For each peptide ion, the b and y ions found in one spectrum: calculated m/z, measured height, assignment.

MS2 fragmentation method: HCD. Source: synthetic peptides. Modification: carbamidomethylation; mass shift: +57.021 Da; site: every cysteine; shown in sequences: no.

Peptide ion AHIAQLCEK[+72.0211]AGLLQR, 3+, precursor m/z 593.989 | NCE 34
175.119 21 y1
208.634 1 y3(2+)
209.103 24 b2
261.145 2 b5(2+)
303.178 12 y2
317.687 1 b6(2+)
322.187 23 b3
393.224 12 b4
416.262 22 y3
429.264 3 y7(2+)
521.283 36 b5
529.346 12 y4
586.367 100 y5
626.311 1 b11(2+)
634.367 33 b6
657.404 93 y6
857.520 30 y7
986.563 22 y8

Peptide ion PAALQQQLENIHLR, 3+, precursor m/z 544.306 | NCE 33
169.097 54 b2
175.119 100 y1
213.135 8 y3(2+)
240.134 57 b3
288.203 39 y2
353.218 42 b4
425.262 56 y3
481.277 32 b5
538.346 19 y4
609.336 15 b6
639.849 5 y10(2+)
652.389 70 y5
737.394 22 b7
781.432 95 y6
850.478 11 b8
894.516 57 y7
1022.574 28 y8
1150.633 16 y9

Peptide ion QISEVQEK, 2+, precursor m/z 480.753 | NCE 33
147.113 46 y1
242.150 4 b2
276.155 24 y2
329.182 100 b3
458.225 15 b4
557.293 55 b5
814.394 5 b7

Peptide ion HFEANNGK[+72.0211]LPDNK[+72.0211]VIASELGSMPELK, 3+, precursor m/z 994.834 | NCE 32
143.071 4 b2(2+)
147.113 78 y1
243.111 8 b4(2+)
260.197 32 y2
285.135 20 b2
389.239 3 y3
414.177 41 b3
485.214 12 b4
485.723 4 b8(2+)
486.292 86 y4
502.260 2 y9(2+)
542.265 30 b9(2+)
581.295 51 y11(2+)
599.257 16 b5
617.333 38 y5
687.371 14 y13(2+)
705.326 3 b12(2+)
761.386 62 y7
770.322 8 b7
805.384 100 b13(2+)
874.470 28 y8
911.460 23 b15(2+)
950.490 12 y17(2+)
970.438 28 b8
990.495 5 b17(2+)
1003.513 22 y9
1007.032 3 y18(2+)
1083.522 76 b9
1090.545 29 y10
1161.582 56 y11
1180.575 7 b10
1183.585 19 b21(2+)
1249.105 17 b22(2+)
1274.666 34 y12
1295.601 28 b11
1373.734 12 y13
1409.644 13 b12
1573.851 4 y14
1708.829 20 b14

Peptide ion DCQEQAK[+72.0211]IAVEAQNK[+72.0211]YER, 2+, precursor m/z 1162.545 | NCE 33
175.119 29 y1
467.225 22 y3
667.341 16 y4
781.384 20 y5
909.442 16 y6
980.480 58 y7
1109.522 71 y8
1208.591 46 y9
1279.628 100 y10
1392.712 46 y11

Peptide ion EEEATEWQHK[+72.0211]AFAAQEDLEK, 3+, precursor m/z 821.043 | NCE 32
147.113 45 y1
259.092 84 b2
276.155 30 y2
381.187 13 y6(2+)
389.239 63 y3
504.266 22 y4
560.220 3 b5
561.277 13 y10(2+)
633.309 42 y5
661.335 18 y11(2+)
706.310 18 b11(2+)
729.865 9 y12(2+)
761.368 55 y6
779.844 9 b12(2+)
793.894 4 y13(2+)
832.405 65 y7
886.934 43 y14(2+)
903.442 81 y8
951.455 100 y15(2+)
1001.979 19 y16(2+)
1037.497 54 y17(2+)
1050.510 25 y9
1121.547 27 y10
1140.459 7 b9
1166.540 3 y19(2+)
1321.663 7 y11
1458.722 22 y12

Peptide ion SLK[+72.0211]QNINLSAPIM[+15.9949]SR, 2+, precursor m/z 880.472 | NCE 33
175.119 24 y1
201.123 17 b2
262.151 20 y2
401.239 67 b3
409.186 15 y3
522.270 3 y4
529.298 10 b4
619.323 100 y5
643.341 16 b5
690.360 40 y6
756.425 18 b6
777.392 89 y7
890.476 31 y8
983.552 8 b8
1004.519 96 y9
1117.603 34 y10
1231.646 42 y11
1359.705 26 y12
1559.821 3 y13

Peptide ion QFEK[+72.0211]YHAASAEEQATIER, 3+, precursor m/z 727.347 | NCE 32
175.119 97 y1
359.198 2 y6(2+)
405.177 4 b3
417.246 9 y3
518.293 100 y4
524.248 3 b8(2+)
567.764 56 b9(2+)
589.330 52 y5
603.283 9 b10(2+)
667.804 7 b11(2+)
706.842 14 y13(2+)
717.389 26 y6
768.356 13 b5
846.432 36 y7
975.474 3 y8
976.452 20 b7
1003.461 1 b17(2+)
1026.487 9 y17(2+)
1046.511 2 y9
1047.489 12 b8
1133.543 18 y10
1134.521 8 b9
1204.580 19 y11
1205.559 10 b10
1275.618 4 y12

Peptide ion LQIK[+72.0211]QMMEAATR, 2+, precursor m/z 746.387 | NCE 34
175.119 30 y1
242.150 100 b2
276.167 7 y2
347.204 7 y3
355.234 14 b3
418.241 20 y4
547.283 13 y5
555.350 3 b4
569.273 6 y9(2+)
625.815 2 y10(2+)
678.324 33 y6
809.364 57 y7
937.423 88 y8
945.490 3 b7
1137.539 92 y9
1250.623 94 y10

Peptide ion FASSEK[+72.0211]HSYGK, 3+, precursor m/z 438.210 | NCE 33
147.113 66 y1
204.134 100 y2
219.113 53 b2
296.148 4 y5(2+)
306.145 3 b3
367.198 47 y3
396.206 30 y6(2+)
454.230 89 y4
460.727 14 y7(2+)
504.243 65 y8(2+)
547.759 74 y9(2+)
583.278 27 y10(2+)
591.289 96 y5
791.405 65 y6
920.447 38 y7
1007.479 38 y8
1094.511 9 y9

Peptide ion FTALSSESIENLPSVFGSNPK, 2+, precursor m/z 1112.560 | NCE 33
147.113 4 y1
244.166 17 y2
249.123 7 b2
320.160 16 b3
358.208 10 y3
433.245 5 b4
445.241 6 y4
502.262 29 y5
520.277 3 b5
649.330 30 y6
748.399 10 y7
823.383 3 b8
835.431 7 y8
932.484 100 y9
1045.568 19 y10
1159.611 16 y11
1288.653 26 y12
1292.637 3 b12
1401.737 9 y13
1488.769 12 y14
1617.812 3 y15
1704.844 5 y16
1791.876 9 y17